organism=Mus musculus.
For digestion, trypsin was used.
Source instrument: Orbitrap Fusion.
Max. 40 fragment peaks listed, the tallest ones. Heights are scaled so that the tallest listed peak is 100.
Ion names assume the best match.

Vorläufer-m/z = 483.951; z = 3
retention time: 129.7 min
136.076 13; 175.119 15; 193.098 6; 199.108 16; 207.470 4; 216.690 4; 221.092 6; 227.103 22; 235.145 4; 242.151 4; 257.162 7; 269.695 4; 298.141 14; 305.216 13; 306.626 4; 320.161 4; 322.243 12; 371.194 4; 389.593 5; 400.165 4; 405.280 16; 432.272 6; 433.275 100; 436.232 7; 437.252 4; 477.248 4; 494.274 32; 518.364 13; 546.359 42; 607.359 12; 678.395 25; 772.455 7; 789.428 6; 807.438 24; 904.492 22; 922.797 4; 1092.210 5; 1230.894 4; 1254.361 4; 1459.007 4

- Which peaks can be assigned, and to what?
  136.076 imm Y | 175.119 y1 | 193.098 int. GY-CO | 199.108 int. PE-CO | 221.092 int. GY | 227.103 int. PE | 242.151 int. ALG | 257.162 y2-NH3 | 298.141 int. PEA | 305.216 whole tag | 320.161 int. GYV | 371.194 int. EALG | 405.280 a1 | 433.275 b1 | 437.252 y3 | 477.248 y4-NH3 | 494.274 y4 | 518.364 a2 | 546.359 b2 | 607.359 y5 | 678.395 y6 | 772.455 b4 | 789.428 y7-H2O | 807.438 y7 | 904.492 y8

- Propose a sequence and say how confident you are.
  1. (+304.21)-QIPEALGYVR	almost certain

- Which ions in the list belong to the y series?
  y1, y3, y4, y5, y6, y7 and y8.

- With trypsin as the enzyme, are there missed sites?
  Missed cleavages: none.

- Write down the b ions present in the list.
  b1, b2 and b4.

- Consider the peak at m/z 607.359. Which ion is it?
  For m/z 607.359, the assignment is y5: the last 5 residues (LGYVR), charge 1+.